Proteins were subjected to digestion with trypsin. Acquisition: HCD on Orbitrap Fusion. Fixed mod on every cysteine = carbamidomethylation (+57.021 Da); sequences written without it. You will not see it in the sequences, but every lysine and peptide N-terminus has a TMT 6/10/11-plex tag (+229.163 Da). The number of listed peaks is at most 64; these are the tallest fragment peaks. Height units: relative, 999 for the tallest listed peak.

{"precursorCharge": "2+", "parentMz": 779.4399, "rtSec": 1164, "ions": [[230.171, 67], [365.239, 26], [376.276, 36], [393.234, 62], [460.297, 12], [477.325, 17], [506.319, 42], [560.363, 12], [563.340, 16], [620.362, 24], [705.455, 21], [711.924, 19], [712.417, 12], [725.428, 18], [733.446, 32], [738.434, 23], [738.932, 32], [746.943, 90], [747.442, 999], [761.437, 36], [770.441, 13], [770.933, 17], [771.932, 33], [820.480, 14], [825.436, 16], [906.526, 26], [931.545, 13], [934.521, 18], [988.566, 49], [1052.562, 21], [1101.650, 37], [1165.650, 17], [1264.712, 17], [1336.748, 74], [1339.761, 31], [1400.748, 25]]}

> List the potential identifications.
YLGGISNM[+15.9949]TK
Chance of being right: 99%

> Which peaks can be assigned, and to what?
230.171 [whole tag], 365.239 [a1], 376.276 [y1], 393.234 [b1], 460.297 [y2-NH3], 477.325 [y2], 506.319 [b2], 560.363 [y3-CH4SO], 563.340 [b3], 620.362 [b4], 705.455 [a5], 733.446 [b5], 747.442 [precursor-CH4SO++], 761.437 [y5-CH4SO], 770.441 [precursor-H2O++], 770.933 [precursor-NH3++], 820.480 [b6], 825.436 [y5], 906.526 [a7], 931.545 [y7-CH4SO], 934.521 [b7], 988.566 [y8-CH4SO], 1052.562 [y8], 1101.650 [y9-CH4SO], 1165.650 [y9]

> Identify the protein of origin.
Putative ribosomal protein uS2-like (rps2-2, Q8HUH1), residues 111 to 120; number of other genes with the same peptide: 1.